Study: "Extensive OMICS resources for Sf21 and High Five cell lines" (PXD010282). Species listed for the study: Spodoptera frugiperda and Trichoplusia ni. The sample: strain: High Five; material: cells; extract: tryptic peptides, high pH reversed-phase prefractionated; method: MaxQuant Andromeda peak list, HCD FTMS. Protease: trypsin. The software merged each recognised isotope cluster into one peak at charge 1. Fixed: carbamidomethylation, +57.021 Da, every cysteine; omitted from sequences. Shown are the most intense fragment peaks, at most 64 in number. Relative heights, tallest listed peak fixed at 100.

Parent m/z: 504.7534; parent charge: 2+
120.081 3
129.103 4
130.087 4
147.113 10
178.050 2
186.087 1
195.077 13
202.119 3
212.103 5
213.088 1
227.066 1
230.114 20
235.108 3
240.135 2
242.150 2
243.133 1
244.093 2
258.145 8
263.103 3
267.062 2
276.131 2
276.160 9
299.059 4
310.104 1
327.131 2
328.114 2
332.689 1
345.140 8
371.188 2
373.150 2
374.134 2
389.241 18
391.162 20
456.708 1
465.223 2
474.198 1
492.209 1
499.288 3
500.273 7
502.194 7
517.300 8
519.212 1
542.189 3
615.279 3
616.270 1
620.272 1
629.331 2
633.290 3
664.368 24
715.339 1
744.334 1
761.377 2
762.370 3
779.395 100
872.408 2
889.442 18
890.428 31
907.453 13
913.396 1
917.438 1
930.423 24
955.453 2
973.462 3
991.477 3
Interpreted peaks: {"147.113": "y1 +K", "389.241": "y3 +LE", "517.300": "y4 +Q", "664.368": "y5 +F", "332.689": "y5^2+", "779.395": "y6 +D", "907.453": "y7 +Q", "230.114": "b2 +TQ", "345.140": "b3 +D", "492.209": "b4 +F", "620.272": "b5 +Q", "129.103": "y1-18", "130.087": "y1-17", "258.145": "y2-18", "499.288": "y4-18", "500.273": "y4-17", "761.377": "y6-18", "762.370": "y6-17", "889.442": "y7-18", "890.428": "y7-17", "212.103": "b2-18", "213.088": "b2-17", "327.131": "b3-18", "328.114": "b3-17", "474.198": "b4-18", "715.339": "b6-18", "202.119": "a2", "235.108": "int DF-28", "242.150": "int QL", "243.133": "int LE", "244.093": "int QD", "263.103": "int DF", "391.162": "int QDF", "120.081": "imm F"}
First choice: TQDFQLEK
Conf.: 99%
Other contenders: -
Chemical formula: C44H69N11O16
Calculated monoisotopic mass: 1007.4924 Da
Observed mass: 1007.492 Da
Residues the ladder does not order: L6-E7